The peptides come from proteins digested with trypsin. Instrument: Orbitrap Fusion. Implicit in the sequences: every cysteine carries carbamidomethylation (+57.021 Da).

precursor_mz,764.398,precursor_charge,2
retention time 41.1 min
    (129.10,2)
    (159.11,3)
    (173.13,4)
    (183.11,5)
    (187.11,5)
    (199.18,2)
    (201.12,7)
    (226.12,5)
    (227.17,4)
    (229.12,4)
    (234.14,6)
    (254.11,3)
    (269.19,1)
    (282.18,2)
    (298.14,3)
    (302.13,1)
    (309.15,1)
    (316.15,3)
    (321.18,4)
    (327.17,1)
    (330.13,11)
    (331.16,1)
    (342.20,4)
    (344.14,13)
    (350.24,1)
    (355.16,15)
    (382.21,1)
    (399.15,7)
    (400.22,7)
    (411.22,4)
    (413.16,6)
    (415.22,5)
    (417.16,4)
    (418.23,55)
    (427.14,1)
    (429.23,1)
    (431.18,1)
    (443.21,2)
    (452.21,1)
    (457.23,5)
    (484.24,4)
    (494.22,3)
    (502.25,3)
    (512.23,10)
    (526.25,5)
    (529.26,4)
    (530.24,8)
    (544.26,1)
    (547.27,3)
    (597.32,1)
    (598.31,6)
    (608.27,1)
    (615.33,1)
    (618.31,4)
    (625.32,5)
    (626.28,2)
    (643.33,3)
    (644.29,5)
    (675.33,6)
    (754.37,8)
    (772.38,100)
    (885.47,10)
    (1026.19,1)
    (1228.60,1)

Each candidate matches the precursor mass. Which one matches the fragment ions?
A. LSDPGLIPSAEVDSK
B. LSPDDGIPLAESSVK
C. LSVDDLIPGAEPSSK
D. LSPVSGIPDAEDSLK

C

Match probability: 99%
Peak labels: y8+ (772.38), y4+ (418.23), internal PGAE (355.16), internal DDL (344.14), internal VDD (330.13), b5-H2O+ (512.23), y9+ (885.47), y8-H2O+ (754.37), b5+ (530.24), y4-H2O+ (400.22), b2+ (201.12), y7+ (675.33), y2+ (234.14), internal SV (187.11), b2-H2O+ (183.11), b4+ (415.22), internal DDLI (457.23), internal PGA (226.12), b6-H2O+ (625.32), internal SVDD (417.16), y6+ (618.31), y5-H2O+ (529.26), internal DLI (342.20), y3+ (321.18), internal LI (227.17), internal DL (229.12), a2+ (173.13), y5+ (547.27), internal AEP (298.14), internal SV-CO (159.11), a5+ (502.25), b6+ (643.33), b3-H2O+ (282.18), internal VDDL (443.21), internal LI-CO (199.18), y1-H2O+ (129.10), a6+ (615.33), internal PGAEP (452.21), internal SVD (302.13), y12+ (1228.60)